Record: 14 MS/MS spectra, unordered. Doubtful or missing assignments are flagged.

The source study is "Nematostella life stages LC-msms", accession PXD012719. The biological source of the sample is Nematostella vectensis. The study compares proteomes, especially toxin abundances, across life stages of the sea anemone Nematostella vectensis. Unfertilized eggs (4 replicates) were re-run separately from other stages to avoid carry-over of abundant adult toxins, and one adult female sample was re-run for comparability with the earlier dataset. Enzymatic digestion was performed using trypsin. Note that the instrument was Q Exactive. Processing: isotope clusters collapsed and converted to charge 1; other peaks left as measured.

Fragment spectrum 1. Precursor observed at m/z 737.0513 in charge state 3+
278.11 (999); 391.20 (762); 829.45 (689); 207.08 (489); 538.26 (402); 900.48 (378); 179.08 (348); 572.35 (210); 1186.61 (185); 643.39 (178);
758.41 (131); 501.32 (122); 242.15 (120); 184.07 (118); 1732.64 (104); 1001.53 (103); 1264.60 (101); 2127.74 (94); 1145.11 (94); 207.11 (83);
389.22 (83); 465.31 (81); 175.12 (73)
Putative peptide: [Carbamyl]-YALFMIQIGQTAADAAAAALR
Chance of being right: 0.90
Alternative assignments: none close
Calculated monoisotopic mass: 2208.1361 Da; Backbone bonds with an ion: 13 of 20; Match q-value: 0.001; Taxon: Nematostella vectensis; Order taken from the database: M5-I8, G9-Q10, A17-L20
Fragment ions:
278.11 → b2
391.20 → b3
829.45 → y9
207.08 → b1
538.26 → b4
900.48 → y10
179.08 → a1
572.35 → y6
1186.61 → y13
643.39 → y7
758.41 → y8
501.32 → y5
242.15 → internal IQ
1001.53 → y11
175.12 → y1

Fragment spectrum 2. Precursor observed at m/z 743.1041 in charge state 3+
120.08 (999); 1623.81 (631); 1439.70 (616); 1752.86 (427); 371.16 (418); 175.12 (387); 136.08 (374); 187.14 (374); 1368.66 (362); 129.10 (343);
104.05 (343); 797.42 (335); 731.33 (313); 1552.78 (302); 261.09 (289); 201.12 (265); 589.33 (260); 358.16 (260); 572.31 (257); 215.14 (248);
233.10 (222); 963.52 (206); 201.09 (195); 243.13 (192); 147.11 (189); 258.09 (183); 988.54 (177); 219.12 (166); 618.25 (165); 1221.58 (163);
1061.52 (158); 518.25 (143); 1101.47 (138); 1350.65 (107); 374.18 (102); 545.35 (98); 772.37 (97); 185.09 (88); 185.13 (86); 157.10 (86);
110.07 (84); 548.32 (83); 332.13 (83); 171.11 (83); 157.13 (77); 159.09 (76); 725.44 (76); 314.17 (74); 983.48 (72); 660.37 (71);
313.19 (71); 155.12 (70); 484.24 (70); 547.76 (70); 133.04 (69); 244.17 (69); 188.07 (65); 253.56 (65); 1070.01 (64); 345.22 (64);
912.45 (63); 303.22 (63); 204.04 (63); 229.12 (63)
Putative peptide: KLPIDVLNRTLFNIPFTPK selected as M+1
Chance of being right: 0.65
Alternative assignments: none close
Fragment ions:
120.08 → F immonium
129.10 → y1-H2O
589.33 → y5
572.31 → y5-NH3
963.52 → y8
147.11 → y1
244.17 → y2
345.22 → y3

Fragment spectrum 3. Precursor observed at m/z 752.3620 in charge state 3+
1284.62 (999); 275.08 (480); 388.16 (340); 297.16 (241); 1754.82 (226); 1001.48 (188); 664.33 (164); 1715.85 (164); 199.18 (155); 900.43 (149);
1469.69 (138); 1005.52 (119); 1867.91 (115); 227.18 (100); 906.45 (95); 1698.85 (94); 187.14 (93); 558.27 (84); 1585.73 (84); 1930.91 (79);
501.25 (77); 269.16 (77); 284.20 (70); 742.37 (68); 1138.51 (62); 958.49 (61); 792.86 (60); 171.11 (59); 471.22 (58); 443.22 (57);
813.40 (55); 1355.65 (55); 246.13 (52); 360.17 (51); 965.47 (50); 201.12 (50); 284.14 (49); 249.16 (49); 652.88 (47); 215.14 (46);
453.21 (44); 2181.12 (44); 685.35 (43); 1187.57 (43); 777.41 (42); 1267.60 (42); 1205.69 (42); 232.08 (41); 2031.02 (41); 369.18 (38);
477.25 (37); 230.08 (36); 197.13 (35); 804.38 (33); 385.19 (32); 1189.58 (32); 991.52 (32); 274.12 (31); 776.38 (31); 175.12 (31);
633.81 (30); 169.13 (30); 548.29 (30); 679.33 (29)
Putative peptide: [Carbamyl]-AC[Carbamidomethyl]IIGLDGGAPWTSAGHAC[Carbamidomethyl]AVK
Chance of being right: 0.90
Alternative assignments: none close
Calculated monoisotopic mass: 2254.0623 Da; Backbone bonds with an ion: 16 of 21; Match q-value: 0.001; Taxon: Nematostella vectensis; Order taken from the database: A1-C2, C19-K22
Fragment ions:
1284.62 → y12
275.08 → b2
388.16 → b3
1754.82 → y18
1001.48 → y10
199.18 → internal II-CO
900.43 → b9
1469.69 → y15
1867.91 → y19
227.18 → internal II
558.27 → b5
501.25 → b4
284.20 → internal IIG
742.37 → y7
792.86 → y16²⁺
171.11 → internal IG
813.40 → y8
1355.65 → b13
246.13 → internal C[Carbamidomethyl]I-CO
360.17 → a3
284.14 → internal PW
685.35 → y6
1187.57 → y11
1267.60 → y12-NH3
232.08 → internal AC[Carbamidomethyl]
477.25 → y4
230.08 → internal DGG
274.12 → internal C[Carbamidomethyl]I
633.81 → y12-H2O²⁺
548.29 → y5

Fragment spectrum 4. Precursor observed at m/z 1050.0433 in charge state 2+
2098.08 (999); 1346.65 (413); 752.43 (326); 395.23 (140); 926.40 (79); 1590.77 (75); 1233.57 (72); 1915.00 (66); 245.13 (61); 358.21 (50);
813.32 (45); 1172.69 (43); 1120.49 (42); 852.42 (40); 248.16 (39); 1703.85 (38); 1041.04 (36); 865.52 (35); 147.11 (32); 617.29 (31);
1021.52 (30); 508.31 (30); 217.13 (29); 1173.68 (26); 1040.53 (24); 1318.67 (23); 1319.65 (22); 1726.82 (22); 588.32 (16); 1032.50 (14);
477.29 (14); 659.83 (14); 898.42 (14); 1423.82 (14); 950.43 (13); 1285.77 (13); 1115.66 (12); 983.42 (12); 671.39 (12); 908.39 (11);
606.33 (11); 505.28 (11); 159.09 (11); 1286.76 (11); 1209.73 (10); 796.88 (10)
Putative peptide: GPSSESMHLGHLIPFIFTK selected as M+1
Chance of being right: 0.99
Alternative assignments: none close
Calculated monoisotopic mass: 2097.0717 Da; Backbone bonds with an ion: 10 of 18; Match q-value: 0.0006; Taxon: Nematostella vectensis; Order taken from the database: G1-H8, P14-F15
Fragment ions:
2098.08 → p
1346.65 → b13
752.43 → y6
395.23 → y3
926.40 → b9
1590.77 → b15
1233.57 → b12
245.13 → internal PF
358.21 → internal IPF
813.32 → b8
1172.69 → y10
1120.49 → b11
852.42 → b16²⁺
248.16 → y2
1703.85 → b16
1041.04 → p-H2O²⁺+i
865.52 → y7
147.11 → y1
617.29 → b12²⁺
508.31 → y4
217.13 → internal PF-CO
1040.53 → p-H2O²⁺
1285.77 → y11
1115.66 → y9
983.42 → b10
908.39 → b9-H2O
606.33 → internal PFIFT
505.28 → internal PFIF

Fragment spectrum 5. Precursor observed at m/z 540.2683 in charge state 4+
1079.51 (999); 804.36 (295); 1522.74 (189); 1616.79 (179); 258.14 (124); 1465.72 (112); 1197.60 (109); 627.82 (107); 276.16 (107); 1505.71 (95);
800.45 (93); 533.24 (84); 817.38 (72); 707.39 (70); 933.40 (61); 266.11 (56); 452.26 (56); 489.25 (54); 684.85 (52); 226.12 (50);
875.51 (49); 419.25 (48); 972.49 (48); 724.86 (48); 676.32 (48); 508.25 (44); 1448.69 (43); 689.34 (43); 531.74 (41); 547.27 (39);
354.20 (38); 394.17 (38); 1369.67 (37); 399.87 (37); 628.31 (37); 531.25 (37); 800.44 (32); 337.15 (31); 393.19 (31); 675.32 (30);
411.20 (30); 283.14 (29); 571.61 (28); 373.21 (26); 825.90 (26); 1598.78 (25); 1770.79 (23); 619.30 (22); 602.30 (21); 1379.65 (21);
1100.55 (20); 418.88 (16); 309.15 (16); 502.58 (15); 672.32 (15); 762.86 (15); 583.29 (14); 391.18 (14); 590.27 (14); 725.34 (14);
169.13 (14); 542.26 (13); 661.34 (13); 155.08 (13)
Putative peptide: QGPAGPQGPNGPQGDKGNRGP[Oxidation]R
Chance of being right: 0.65
Alternative assignments: none close
Fragment ions:
1522.74 → y15
1465.72 → y14
1197.60 → y11
627.82 → y12²⁺
1505.71 → y15-NH3
800.45 → y7
817.38 → y16-NH3²⁺
266.11 → b3-NH3
489.25 → y14³⁺
684.85 → y13²⁺
226.12 → internal GPA
972.49 → y9
724.86 → y14-NH3²⁺
508.25 → b6
1448.69 → y14-NH3
394.17 → b5-NH3
399.87 → y11³⁺
337.15 → b4-NH3
393.19 → b5-H2O
675.32 → b8-H2O
411.20 → b5
283.14 → b3
825.90 → y16²⁺
619.30 → y12-NH3²⁺
602.30 → y18³⁺
1100.55 → y10
418.88 → y12³⁺
583.29 → y17³⁺
542.26 → y10-NH3²⁺

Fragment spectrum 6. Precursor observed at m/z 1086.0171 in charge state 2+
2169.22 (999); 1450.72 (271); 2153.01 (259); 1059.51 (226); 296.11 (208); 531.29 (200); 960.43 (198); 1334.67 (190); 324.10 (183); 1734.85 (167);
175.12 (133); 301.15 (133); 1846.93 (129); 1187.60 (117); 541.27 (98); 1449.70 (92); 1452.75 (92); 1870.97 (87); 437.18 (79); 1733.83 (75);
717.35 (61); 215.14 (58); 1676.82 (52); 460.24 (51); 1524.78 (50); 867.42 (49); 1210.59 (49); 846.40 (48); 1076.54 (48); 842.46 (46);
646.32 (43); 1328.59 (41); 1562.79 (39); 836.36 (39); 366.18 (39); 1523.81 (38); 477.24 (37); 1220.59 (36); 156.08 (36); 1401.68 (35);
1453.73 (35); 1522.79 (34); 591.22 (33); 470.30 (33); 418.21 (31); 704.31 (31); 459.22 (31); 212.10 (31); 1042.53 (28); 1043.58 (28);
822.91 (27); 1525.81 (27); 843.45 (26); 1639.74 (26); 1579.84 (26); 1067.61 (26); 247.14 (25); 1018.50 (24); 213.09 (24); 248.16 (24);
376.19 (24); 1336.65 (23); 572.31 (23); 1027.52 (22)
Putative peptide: C[Carbamidomethyl]YIGNLDFKVNEADLQDR selected as M+1
Chance of being right: 0.99
Alternative assignments: none close
Calculated monoisotopic mass: 2169.0161 Da; Backbone bonds with an ion: 15 of 17; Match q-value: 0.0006; Taxon: Nematostella vectensis; Order taken from the database: C1-Y2, Q16-D17
Fragment ions:
1059.51 → y9
296.11 → a2
531.29 → y4
960.43 → y8
1334.67 → y11
324.10 → b2
175.12 → y1
1846.93 → y16
1187.60 → y10
1449.70 → y12
437.18 → b3
717.35 → y6
1676.82 → y14
1210.59 → b10
846.40 → y7
646.32 → y5
1562.79 → y13
836.36 → b7
591.22 → b5-NH3
418.21 → y3
704.31 → b6-NH3
1639.74 → b14
376.19 → internal LDF

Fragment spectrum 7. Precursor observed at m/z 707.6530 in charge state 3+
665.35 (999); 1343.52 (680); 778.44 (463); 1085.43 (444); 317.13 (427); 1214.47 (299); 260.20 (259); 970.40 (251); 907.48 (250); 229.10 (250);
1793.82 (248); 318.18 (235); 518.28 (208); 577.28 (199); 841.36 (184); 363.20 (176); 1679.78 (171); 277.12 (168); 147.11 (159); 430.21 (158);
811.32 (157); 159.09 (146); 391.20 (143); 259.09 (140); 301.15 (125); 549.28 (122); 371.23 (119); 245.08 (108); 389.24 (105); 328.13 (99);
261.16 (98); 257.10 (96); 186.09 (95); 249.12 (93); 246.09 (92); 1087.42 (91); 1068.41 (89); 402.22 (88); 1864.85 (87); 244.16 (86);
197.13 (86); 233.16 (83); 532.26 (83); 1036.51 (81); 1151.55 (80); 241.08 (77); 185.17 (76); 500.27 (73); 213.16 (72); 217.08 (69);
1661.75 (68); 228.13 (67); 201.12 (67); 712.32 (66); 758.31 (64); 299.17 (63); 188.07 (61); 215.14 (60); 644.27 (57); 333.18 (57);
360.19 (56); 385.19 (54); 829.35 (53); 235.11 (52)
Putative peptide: C[Pyro-carbamidomethyl]LANNREEDEEIFEELK
Chance of being right: 0.75
Alternative assignments: none close
Fragment ions:
665.35 → y5
1343.52 → b11
778.44 → y6
1085.43 → b9
1214.47 → b10
260.20 → y2
970.40 → b8
907.48 → y7
229.10 → a2
1793.82 → y14
518.28 → y4
841.36 → b7
1679.78 → y13
277.12 → internal FE
147.11 → y1
259.09 → internal EE
371.23 → y3-H2O
245.08 → internal ED
389.24 → y3
328.13 → b3
261.16 → internal IF
257.10 → b2
186.09 → internal AN
249.12 → internal FE-CO
1068.41 → b9-NH3
1864.85 → y15
233.16 → internal IF-CO
1036.51 → y8
1151.55 → y9
241.08 → internal EE-H2O
500.27 → y4-H2O
217.08 → internal ED-CO
1661.75 → y13-H2O
712.32 → b6
299.17 → internal LAN
333.18 → y5²⁺

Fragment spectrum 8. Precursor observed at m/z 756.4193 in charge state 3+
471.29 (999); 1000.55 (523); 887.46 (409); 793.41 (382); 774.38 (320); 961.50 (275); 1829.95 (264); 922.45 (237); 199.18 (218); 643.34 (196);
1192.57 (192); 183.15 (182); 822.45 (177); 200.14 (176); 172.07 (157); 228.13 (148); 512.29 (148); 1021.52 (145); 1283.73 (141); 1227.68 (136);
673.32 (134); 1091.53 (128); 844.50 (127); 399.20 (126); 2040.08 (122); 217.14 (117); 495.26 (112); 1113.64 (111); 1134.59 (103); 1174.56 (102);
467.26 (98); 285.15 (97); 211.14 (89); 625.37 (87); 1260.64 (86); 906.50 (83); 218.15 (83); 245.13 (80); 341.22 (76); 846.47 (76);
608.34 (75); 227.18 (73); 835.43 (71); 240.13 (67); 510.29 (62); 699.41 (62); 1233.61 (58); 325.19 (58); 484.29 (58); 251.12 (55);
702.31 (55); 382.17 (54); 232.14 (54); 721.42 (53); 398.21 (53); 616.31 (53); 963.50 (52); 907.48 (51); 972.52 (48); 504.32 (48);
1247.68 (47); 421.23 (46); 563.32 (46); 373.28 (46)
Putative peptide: LIPLADPDLAILVSNSNVHHK selected as M+1
Chance of being right: 0.90
Alternative assignments: none close
Calculated monoisotopic mass: 2265.2481 Da; Backbone bonds with an ion: 9 of 20; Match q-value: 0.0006; Taxon: Nematostella vectensis; Order taken from the database: P3-L4, A5-D6, P7-A10, N15-V18, H19-K21
Fragment ions:
1829.95 → y17
922.45 → y8
199.18 → a2
822.45 → y15²⁺
1021.52 → y9
2040.08 → y19
1134.59 → y10
227.18 → b2
835.43 → y7
963.50 → y18-NH3²⁺
1247.68 → y11
421.23 → y3

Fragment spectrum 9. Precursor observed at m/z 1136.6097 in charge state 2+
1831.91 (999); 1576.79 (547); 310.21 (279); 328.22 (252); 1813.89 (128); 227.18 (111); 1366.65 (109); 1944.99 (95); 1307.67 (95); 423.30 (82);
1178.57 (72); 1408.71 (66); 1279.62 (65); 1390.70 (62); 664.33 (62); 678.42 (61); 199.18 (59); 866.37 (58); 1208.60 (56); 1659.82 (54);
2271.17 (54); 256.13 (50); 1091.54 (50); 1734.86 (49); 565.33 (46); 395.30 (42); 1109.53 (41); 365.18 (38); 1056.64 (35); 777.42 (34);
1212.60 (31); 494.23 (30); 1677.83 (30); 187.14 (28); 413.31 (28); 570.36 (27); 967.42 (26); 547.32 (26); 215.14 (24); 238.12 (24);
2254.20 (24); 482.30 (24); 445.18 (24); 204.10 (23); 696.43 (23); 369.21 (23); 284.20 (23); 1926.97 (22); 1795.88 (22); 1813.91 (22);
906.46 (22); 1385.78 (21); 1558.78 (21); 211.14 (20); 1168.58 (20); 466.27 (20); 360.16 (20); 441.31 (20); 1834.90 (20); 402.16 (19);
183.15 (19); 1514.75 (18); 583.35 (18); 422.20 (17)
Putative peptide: not identified

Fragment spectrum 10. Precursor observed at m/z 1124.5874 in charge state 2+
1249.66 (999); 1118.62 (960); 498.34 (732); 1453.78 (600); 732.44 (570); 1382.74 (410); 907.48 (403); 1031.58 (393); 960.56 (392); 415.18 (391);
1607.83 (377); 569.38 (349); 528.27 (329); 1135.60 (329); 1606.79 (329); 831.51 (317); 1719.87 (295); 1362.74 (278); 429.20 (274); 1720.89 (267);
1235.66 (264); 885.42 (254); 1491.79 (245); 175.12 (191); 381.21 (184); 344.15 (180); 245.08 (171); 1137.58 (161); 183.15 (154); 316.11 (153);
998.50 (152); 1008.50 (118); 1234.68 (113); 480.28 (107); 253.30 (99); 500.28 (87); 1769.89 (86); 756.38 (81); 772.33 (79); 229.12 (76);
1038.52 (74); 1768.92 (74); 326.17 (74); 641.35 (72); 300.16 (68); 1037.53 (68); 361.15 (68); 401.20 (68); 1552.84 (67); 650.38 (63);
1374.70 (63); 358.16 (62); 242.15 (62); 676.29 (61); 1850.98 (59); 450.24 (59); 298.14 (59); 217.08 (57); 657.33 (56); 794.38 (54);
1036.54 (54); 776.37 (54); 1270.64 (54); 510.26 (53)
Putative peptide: IADEVIDELMSAEVYAPLLR selected as M+1
Chance of being right: 0.99
Alternative assignments: none close
Calculated monoisotopic mass: 2246.1504 Da; Backbone bonds with an ion: 15 of 19; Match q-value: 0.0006; Taxon: Nematostella vectensis; Order taken from the database: I1-D3, P17-L19
Fragment ions:
1249.66 → y11
1118.62 → y10
498.34 → y4
732.44 → y6
1031.58 → y9
960.56 → y8
415.18 → internal ADEV
569.38 → y5
528.27 → b5
1606.79 → y14
831.51 → y7
1362.74 → y12
429.20 → b4
885.42 → b8
1491.79 → y13
175.12 → y1
344.15 → internal DEV
245.08 → internal DE
316.11 → internal ADE
998.50 → b9
756.38 → b7
229.12 → internal EV
641.35 → b6
300.16 → b3
401.20 → a4
358.16 → internal IDE
217.08 → internal DE-CO
510.26 → b5-H2O

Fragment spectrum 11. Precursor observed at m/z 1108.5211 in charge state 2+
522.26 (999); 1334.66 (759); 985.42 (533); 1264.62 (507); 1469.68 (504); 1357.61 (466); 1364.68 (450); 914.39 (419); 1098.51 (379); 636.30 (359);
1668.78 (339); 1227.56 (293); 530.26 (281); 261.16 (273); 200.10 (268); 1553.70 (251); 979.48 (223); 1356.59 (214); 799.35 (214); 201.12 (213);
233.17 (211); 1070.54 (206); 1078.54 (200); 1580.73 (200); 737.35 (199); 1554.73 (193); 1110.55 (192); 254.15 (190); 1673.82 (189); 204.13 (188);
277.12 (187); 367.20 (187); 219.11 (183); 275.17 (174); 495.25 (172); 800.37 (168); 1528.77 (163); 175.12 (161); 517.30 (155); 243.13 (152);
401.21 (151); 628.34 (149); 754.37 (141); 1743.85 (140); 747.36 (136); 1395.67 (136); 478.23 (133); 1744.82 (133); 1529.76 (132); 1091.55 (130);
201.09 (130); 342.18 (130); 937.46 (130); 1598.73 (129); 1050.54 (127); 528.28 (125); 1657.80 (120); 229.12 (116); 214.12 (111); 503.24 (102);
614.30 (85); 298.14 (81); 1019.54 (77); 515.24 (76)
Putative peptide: AAAQMSEYSNLLEEAIQYGK
Chance of being right: 0.90
Alternative assignments: none close
Calculated monoisotopic mass: 2215.0467 Da; Backbone bonds with an ion: 9 of 19; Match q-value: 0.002; Taxon: Nematostella vectensis; Order taken from the database: S6-Y8, S9-L11, E13-I16, G19-K20
Fragment ions:
1364.68 → y12
204.13 → y2
367.20 → y3
495.25 → y4
1743.85 → y15
478.23 → y4-NH3
342.18 → b4
937.46 → y8
1050.54 → y9
214.12 → b3

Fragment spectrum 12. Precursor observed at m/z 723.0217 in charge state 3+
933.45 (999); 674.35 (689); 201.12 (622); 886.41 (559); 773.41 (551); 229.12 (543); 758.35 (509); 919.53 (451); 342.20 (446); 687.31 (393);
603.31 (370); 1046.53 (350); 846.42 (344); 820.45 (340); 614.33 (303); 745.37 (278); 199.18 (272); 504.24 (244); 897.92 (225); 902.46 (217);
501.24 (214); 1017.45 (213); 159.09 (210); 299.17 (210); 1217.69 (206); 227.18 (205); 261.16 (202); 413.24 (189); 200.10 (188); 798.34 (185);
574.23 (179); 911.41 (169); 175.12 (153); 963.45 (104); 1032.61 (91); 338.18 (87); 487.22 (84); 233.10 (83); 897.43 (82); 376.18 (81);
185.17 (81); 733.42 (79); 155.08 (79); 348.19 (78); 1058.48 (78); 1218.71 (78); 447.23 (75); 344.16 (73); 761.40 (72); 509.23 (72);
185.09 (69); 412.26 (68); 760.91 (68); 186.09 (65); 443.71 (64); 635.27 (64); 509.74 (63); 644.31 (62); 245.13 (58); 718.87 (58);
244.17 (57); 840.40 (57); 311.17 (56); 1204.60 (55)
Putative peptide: DLLAFFSNGGNQEVAVQDNK selected as M+1
Chance of being right: 0.98
Alternative assignments: none close
Calculated monoisotopic mass: 2165.0389 Da; Backbone bonds with an ion: 10 of 19; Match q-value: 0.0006; Taxon: Nematostella vectensis; Order taken from the database: D1-L2, F5-Q12, N19-K20
Fragment ions:
674.35 → y6
201.12 → a2
773.41 → y7
229.12 → b2
342.20 → b3
603.31 → y5
504.24 → y4
902.46 → y8
299.17 → internal AVQ
261.16 → y2
413.24 → b4
487.22 → y4-NH3
376.18 → y3

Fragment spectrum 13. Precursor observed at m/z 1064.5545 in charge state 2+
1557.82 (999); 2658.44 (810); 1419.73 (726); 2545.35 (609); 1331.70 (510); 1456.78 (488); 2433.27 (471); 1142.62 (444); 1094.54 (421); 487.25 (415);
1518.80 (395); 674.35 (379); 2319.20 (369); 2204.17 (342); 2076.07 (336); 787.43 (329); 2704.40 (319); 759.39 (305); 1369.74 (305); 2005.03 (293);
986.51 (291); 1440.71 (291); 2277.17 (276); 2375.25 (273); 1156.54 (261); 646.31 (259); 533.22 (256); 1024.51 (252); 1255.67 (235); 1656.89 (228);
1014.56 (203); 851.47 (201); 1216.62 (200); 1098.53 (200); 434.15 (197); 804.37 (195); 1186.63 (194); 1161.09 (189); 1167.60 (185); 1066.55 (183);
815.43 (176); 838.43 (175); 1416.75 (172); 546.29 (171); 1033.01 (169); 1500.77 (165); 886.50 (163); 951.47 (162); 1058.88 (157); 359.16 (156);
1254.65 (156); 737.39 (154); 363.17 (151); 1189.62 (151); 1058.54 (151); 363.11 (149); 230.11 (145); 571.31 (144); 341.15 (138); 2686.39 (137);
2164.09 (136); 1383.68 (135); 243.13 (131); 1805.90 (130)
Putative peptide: LETQVTSNIQQVIQEEIR
Chance of being right: 0.90
Alternative assignments: none close
Calculated monoisotopic mass: 2127.1172 Da; Backbone bonds with an ion: 11 of 17; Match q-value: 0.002; Taxon: Nematostella vectensis; Order taken from the database: L1-E2, T3-Q4, N8-I9, E15-R18
Fragment ions:
1557.82 → y13
1456.78 → y12
1142.62 → y9
674.35 → y5
787.43 → y6
759.39 → b7
1369.74 → y11
986.51 → b9
1656.89 → y14
1014.56 → y8
546.29 → y4
886.50 → y7
359.16 → internal ETQ
571.31 → b5
341.15 → internal ETQ-H2O
243.13 → b2

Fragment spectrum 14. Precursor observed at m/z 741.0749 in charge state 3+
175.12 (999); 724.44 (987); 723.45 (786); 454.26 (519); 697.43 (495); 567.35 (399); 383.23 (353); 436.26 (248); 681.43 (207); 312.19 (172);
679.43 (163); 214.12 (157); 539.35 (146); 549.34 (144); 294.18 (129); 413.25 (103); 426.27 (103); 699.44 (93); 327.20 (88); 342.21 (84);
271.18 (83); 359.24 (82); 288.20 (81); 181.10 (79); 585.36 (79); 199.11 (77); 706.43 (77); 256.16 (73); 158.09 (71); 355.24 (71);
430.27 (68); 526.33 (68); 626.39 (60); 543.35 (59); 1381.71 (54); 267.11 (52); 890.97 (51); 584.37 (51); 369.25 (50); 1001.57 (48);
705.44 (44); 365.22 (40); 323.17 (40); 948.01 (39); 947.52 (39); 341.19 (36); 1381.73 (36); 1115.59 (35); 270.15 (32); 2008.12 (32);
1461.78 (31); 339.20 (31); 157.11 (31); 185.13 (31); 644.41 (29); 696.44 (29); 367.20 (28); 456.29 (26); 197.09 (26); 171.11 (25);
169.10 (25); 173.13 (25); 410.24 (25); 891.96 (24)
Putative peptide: VNLISVNVHENPTSFLAPLR selected as M+1
Chance of being right: 0.75
Alternative assignments: none close
Fragment ions:
175.12 → y1
214.12 → b2
327.20 → b3
271.18 → y2-NH3
288.20 → y2
158.09 → y1-NH3
626.39 → b6
890.97 → y16²⁺
1001.57 → y9
947.52 → y17²⁺
1381.73 → y12
157.11 → y1-H2O
456.29 → y4
197.09 → b2-NH3